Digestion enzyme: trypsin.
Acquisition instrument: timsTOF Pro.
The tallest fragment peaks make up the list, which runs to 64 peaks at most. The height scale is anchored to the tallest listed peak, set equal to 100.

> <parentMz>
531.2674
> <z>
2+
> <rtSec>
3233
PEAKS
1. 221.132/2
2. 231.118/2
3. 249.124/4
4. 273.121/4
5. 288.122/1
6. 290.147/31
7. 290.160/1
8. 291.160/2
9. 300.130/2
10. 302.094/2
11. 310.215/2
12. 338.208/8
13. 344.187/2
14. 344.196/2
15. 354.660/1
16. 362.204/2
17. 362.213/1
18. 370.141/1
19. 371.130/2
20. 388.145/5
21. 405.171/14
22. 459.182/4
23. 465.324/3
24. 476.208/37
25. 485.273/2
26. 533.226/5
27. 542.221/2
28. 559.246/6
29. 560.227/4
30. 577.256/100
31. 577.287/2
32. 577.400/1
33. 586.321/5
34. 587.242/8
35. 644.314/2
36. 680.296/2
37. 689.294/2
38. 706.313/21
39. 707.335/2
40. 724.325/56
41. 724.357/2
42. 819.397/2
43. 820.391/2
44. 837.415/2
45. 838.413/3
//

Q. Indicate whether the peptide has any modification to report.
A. Yes. Present: cyclisation to pyroglutamate on the N-terminus.

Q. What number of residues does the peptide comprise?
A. It contains 9 residues.

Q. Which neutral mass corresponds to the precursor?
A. 1060.520 Da [(m/z − 1.00728) × 2].

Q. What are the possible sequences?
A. [-17.0265]-QLLFTADDR (near certain)

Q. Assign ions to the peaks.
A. 249.124: FT internal, 273.121: y2-NH3, 290.147: y2, 310.215: a3, 338.208: b3, 344.196: LFT-H2O internal, 362.204: LFT internal, 388.145: y3-NH3, 405.171: y3, 459.182: y4-NH3, 476.208: y4, 485.273: b4, 559.246: y5-H2O, 560.227: y5-NH3, 577.256: y5, 586.321: b5, 706.313: y6-H2O, 724.325: y6, 819.397: y7-H2O, 820.391: y7-NH3, 837.415: y7

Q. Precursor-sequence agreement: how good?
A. Calculated m/z 531.2667 implies an error of +1.2 ppm.

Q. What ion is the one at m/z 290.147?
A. Peak at m/z 290.147, assigned y2: the last 2 residues (DR), charge 1+.

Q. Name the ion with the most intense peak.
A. m/z 577.256: y5, the last 5 residues (TADDR), charge 1+.

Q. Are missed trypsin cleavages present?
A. Zero.